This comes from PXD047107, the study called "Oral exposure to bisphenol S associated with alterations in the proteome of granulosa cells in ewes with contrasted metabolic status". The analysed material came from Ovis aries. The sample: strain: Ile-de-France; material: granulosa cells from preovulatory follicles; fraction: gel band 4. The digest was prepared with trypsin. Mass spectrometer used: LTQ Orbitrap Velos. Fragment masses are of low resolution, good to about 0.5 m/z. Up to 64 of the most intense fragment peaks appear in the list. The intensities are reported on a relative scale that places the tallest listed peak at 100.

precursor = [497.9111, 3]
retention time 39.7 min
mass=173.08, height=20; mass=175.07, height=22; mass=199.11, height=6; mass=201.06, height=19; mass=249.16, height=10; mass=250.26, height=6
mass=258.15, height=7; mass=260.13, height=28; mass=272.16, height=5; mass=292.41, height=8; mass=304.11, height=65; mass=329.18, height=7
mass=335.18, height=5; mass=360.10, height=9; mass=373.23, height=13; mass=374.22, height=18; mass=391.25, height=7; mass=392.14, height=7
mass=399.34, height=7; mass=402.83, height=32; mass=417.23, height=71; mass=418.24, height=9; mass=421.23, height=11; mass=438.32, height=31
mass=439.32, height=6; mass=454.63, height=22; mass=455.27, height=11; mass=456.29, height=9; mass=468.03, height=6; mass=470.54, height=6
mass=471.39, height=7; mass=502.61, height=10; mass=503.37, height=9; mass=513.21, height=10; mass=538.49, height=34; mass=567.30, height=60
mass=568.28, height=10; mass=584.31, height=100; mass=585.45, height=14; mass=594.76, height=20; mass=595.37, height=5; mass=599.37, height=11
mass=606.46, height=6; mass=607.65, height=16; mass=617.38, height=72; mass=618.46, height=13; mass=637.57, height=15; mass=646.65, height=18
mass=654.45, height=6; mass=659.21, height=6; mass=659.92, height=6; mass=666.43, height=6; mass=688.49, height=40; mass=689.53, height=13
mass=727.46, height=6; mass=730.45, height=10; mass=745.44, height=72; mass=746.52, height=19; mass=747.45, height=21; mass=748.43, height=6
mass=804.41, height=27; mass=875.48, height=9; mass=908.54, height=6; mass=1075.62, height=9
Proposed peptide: (+57.02)-VGGNAGAYGAEALER
Certainty: 60%
Alternatives: n/a
Annotation:
mass=173.08, height=20 <?>; mass=175.07, height=22 <y1>; mass=199.11, height=6 <?>; mass=201.06, height=19 <?>; mass=249.16, height=10 <?>; mass=250.26, height=6 <?>
mass=258.15, height=7 <?>; mass=260.13, height=28 <?>; mass=272.16, height=5 <?>; mass=292.41, height=8 <?>; mass=304.11, height=65 <y2>; mass=329.18, height=7 <?>
mass=335.18, height=5 <?>; mass=360.10, height=9 <?>; mass=373.23, height=13 <y7^2>; mass=374.22, height=18 <b8^2>; mass=391.25, height=7 <?>; mass=392.14, height=7 <?>
mass=399.34, height=7 <y3-H2O>; mass=402.83, height=32 <b9^2>; mass=417.23, height=71 <y3>; mass=418.24, height=9 <y3 isotope>; mass=421.23, height=11 <?>; mass=438.32, height=31 <b10^2>
mass=439.32, height=6 <?>; mass=454.63, height=22 <y8^2>; mass=455.27, height=11 <?>; mass=456.29, height=9 <?>; mass=468.03, height=6 <?>; mass=470.54, height=6 <?>
mass=471.39, height=7 <y4-NH3>; mass=502.61, height=10 <?>; mass=503.37, height=9 <?>; mass=513.21, height=10 <b6>; mass=538.49, height=34 <b12^2>; mass=567.30, height=60 <?>
mass=568.28, height=10 <?>; mass=584.31, height=100 <b7>; mass=585.45, height=14 <b7 isotope>; mass=594.76, height=20 <b13^2>; mass=595.37, height=5 <?>; mass=599.37, height=11 <y5-H2O>
mass=606.46, height=6 <?>; mass=607.65, height=16 <?>; mass=617.38, height=72 <y5>; mass=618.46, height=13 <y5 isotope>; mass=637.57, height=15 <?>; mass=646.65, height=18 <?>
mass=654.45, height=6 <?>; mass=659.21, height=6 <?>; mass=659.92, height=6 <?>; mass=666.43, height=6 <?>; mass=688.49, height=40 <y6>; mass=689.53, height=13 <y6 isotope>
mass=727.46, height=6 <y7-H2O>; mass=730.45, height=10 <?>; mass=745.44, height=72 <y7>; mass=746.52, height=19 <y7 isotope>; mass=747.45, height=21 <b8>; mass=748.43, height=6 <b8 isotope>
mass=804.41, height=27 <b9>; mass=875.48, height=9 <b10>; mass=908.54, height=6 <y8>; mass=1075.62, height=9 <b12>